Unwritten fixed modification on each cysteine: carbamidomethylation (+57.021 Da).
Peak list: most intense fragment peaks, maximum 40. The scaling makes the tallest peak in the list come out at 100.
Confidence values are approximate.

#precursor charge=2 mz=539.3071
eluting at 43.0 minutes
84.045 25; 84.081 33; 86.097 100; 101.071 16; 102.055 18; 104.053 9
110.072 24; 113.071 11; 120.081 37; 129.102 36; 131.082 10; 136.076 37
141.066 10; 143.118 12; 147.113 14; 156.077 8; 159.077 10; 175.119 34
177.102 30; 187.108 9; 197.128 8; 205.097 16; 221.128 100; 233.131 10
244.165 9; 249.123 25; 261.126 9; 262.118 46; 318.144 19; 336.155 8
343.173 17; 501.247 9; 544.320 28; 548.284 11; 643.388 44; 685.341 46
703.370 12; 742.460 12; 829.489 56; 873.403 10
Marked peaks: 175.119 [y1 +R] | 544.320 [y5] | 643.388 [y6 +V] | 742.460 [y7 +V] | 829.489 [y8 +S] | 249.123 [b2 +TF] | 336.155 [b3 +S] | 318.144 [b3-H2O] | 221.128 [a2] | 84.045 [immonium Q-NH3] | 101.071 [immonium Q] | 120.081 [immonium F]
Putative IDs:
1. TFSVVAQAVR, probability 99%
Monoisotopic mass: 1076.5978 Da
Error: +1.7 ppm
Bonds covered: 5 of 9
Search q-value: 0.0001
Neutral mass: 1076.600 Da
Order taken from the database: T1-F2, A6-V9

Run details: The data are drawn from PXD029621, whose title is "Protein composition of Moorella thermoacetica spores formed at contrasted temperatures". The origin of the sample is Moorella thermoacetica ATCC 39073. Spores lysed by bead beating, proteins given a short SDS-PAGE migration and in-gel trypsin digestion; nanoLC C18 75-min gradient on a Q Exactive Plus, data-dependent HCD, label-free spectral counting. The sample: strain: ATCC 39073; material: spores; treatment: sporulation at 55 °C; medium: meat liver agar; extract: total spore protein extract. Proteins were proteolysed with trypsin. Note that the data were acquired on Exactive Plus with HCD fragmentation.